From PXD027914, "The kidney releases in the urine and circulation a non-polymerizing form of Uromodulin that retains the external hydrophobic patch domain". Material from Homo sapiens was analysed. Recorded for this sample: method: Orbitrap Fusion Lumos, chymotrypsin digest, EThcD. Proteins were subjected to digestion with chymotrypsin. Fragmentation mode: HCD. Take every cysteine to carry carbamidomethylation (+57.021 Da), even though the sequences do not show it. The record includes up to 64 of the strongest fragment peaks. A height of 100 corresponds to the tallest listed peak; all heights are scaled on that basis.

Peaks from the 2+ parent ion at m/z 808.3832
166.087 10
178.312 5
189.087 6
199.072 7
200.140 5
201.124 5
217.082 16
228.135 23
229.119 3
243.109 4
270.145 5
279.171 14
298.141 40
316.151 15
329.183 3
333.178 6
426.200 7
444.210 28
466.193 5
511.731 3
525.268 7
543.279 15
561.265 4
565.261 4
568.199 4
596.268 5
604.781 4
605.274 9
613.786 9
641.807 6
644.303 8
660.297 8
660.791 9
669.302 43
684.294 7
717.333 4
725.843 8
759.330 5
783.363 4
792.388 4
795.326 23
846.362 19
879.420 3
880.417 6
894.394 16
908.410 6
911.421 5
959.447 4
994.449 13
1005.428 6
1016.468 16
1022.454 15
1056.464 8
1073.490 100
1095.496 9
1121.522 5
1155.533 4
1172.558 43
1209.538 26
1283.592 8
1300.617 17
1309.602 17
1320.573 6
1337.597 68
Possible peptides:
1) DTVQVGGISDTNQIF and a sodium ion in place of a proton (+21.982 Da), position not fixed by the fragments	probable, 90%
Observed mass: 1614.752 Da
Matched peaks: 166.09 -> y1; 189.09 -> a2; 199.07 -> b2-H2O; 200.14 -> int VQ-CO; 201.12 -> int TV; 217.08 -> b2; 228.14 -> int VQ; 243.11 -> int NQ; 279.17 -> y2; 298.14 -> b3-H2O; 316.15 -> b3; 329.18 -> int TVQ; 426.20 -> b4-H2O; 444.21 -> b4; 525.27 -> b5-H2O; 543.28 -> b5; 759.33 -> y6; 846.36 -> y7; 959.45 -> y8; 994.45 -> b10; 1016.47 -> y9; 1056.46 -> y10-NH3; 1073.49 -> y10; 1095.50 -> b11; 1155.53 -> y11-NH3; 1172.56 -> y11; 1209.54 -> b12; 1283.59 -> y12-NH3; 1300.62 -> y12; 1309.60 -> a13; 1320.57 -> b13-NH3; 1337.60 -> b13